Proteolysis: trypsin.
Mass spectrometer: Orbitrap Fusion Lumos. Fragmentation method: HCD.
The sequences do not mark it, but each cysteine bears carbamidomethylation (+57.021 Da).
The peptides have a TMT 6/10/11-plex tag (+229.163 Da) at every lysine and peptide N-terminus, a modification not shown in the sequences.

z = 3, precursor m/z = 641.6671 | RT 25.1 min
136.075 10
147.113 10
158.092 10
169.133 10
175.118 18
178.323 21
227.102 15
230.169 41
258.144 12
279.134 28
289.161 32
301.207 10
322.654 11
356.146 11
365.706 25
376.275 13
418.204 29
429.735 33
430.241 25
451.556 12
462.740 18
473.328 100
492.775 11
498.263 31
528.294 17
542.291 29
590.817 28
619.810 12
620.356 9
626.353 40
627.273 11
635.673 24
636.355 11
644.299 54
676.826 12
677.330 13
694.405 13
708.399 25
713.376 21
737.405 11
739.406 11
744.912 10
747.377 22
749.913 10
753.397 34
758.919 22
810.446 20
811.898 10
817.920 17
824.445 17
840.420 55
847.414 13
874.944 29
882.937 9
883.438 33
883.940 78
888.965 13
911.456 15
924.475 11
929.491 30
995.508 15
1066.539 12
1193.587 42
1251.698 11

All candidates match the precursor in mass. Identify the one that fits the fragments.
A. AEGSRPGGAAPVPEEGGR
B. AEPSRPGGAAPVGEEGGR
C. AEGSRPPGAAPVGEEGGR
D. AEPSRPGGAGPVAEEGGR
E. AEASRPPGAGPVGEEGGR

A
Matching b and y ions: 17 for A, 10 for B, 12 for C, 10 for D and 10 for E.

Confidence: 99%
What each peak is: y1 at 175.118; y3 at 289.161; y4 at 418.204; y6 at 644.299; y6++ at 322.654; y8 at 840.420; y9 at 911.456; y13 at 1193.587; y16++ at 747.377; y17++ at 811.898; b1 at 301.207; b5++ at 365.706; b10++ at 542.291; b11++ at 590.817; b14++ at 753.397; b15++ at 817.920; b17++ at 874.944; y1-NH3 at 158.092; y6-NH3 at 627.273; b5-NH3 at 713.376; b8-NH3 at 924.475; b8-NH3++ at 462.740; b9-NH3 at 995.508; b9-NH3++ at 498.263; b10-NH3 at 1066.539; int PE at 227.102; int PEE at 356.146; tag ion at 230.169